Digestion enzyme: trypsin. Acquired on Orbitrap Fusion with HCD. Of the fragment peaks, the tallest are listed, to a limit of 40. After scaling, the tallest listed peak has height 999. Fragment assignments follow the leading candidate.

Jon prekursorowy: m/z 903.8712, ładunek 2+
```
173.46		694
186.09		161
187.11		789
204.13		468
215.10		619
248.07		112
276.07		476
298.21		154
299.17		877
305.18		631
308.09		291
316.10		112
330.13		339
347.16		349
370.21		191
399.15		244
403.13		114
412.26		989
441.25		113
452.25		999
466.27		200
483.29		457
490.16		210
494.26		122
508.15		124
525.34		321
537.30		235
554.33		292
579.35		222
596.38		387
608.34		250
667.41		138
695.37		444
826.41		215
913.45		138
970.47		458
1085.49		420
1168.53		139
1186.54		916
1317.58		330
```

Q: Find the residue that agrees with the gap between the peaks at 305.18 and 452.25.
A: A residue mass of 147.07, that of phenylalanine (F), matches the observed gap of 147.07.

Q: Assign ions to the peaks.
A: 204.13 y2 +GK; 305.18 y3 +T; 452.25 y4 +F; 608.34 y6 +GV; 826.41 y8 +M[+15.9949]A; 913.45 y9 +S; 970.47 y10 +G; 1085.49 y11 +N[+0.9840]; 1186.54 y12 +T; 1317.58 y13 +M; 215.10 b2 +DV; 330.13 b3 +D; 490.16 b4 +C[+57.0215]; 1168.53 y12-H2O; 187.11 a2; 248.07 internal DC[+57.0215]-CO; 276.07 internal DC[+57.0215]; 508.15 internal DC[+57.0215]MT

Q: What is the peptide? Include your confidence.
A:
1. DVDC[+57.0215]MTN[+0.9840]GSM[+15.9949]AGVFTGK, probability 99%

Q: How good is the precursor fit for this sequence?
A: Calculation gives m/z 903.8708, hence an error of +0.5 ppm.

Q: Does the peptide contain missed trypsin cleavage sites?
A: None present.

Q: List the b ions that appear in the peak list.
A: b2, b3 and b4.